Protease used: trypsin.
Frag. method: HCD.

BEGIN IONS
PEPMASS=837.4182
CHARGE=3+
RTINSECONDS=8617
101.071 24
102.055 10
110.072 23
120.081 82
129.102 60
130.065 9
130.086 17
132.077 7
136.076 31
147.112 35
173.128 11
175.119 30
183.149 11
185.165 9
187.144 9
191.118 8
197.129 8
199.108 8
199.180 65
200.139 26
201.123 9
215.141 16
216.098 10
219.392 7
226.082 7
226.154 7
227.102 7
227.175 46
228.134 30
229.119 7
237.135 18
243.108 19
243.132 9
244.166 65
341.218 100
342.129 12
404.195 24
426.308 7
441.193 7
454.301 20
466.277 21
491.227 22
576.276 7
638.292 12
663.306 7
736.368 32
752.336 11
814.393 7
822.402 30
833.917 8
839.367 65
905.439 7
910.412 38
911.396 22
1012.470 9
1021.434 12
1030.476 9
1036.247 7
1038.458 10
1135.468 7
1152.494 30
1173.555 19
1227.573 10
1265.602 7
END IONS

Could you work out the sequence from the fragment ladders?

Precursor: m/z 837.4182; charge: 3+; neutral mass: 2509.233 Da.

y series from the C-terminal end, starting value H2O + H+ (19.018):
y1 147.112: +128.094 = K
y2 244.166: +97.054 = P
y3 404.195: +160.029 = C(+57.02)
y4 491.227: +87.032 = S
y5 638.292: +147.065 = F
y6 752.336: +114.044 = N
y7 839.367: +87.031 = S
y8 910.412: +71.045 = A
y9 1038.458: +128.046 = Q
y10 1152.494: +114.036 = N
Subtracting the last y ion from MH+: 1357.75 = an unresolved gap

b series (read from the N-terminus; start 1.007, a proton):
b2 227.175: +226.168 = perhaps L/I + L/I
b3 341.218: +114.043 = N
b4 454.301: +113.083 = L/I

Given the precursor mass, the b ion at 454.301 and the y ion at 1152.494 break bonds that are 904.45 apart: an unresolved gap

From these steps alone: (226.168 Da)NL(904.45 Da)NQASNFSC(+57.02)PK. Any L could be I.

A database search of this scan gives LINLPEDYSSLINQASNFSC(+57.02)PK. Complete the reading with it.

LI weighs 226.168, for the gap of 226.168.
PEDYSSLI weighs 904.418, for the gap of 904.45.
Its calculated mass is 2509.216 Da, and the precursor gives 2509.233.

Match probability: 90%
Explained peaks: 101.071 (immonium Q), 102.055 (immonium E), 120.081 (immonium F), 129.102 (y(1)-H2O), 130.086 (y(1)-NH3), 136.076 (immonium Y), 147.112 (y(1)), 173.128 (internal SL-CO), 199.108 (internal PE-CO), 199.180 (a(2)), 200.139 (internal IN-CO), 201.123 (internal SL), 226.154 (y(2)-H2O), 227.102 (internal PE), 227.175 (b(2)), 228.134 (internal IN), 243.108 (internal NQ), 244.166 (y(2)), 341.218 (b(3)), 342.129 (internal PED), 404.195 (y(3)), 426.308 (a(4)), 454.301 (b(4)), 491.227 (y(4)), 638.292 (y(5)), 752.336 (y(6)), 839.367 (y(7)), 910.412 (y(8)), 1021.434 (y(9)-NH3), 1038.458 (y(9)), 1135.468 (y(10)-NH3), 1152.494 (y(10)), 1265.602 (y(11))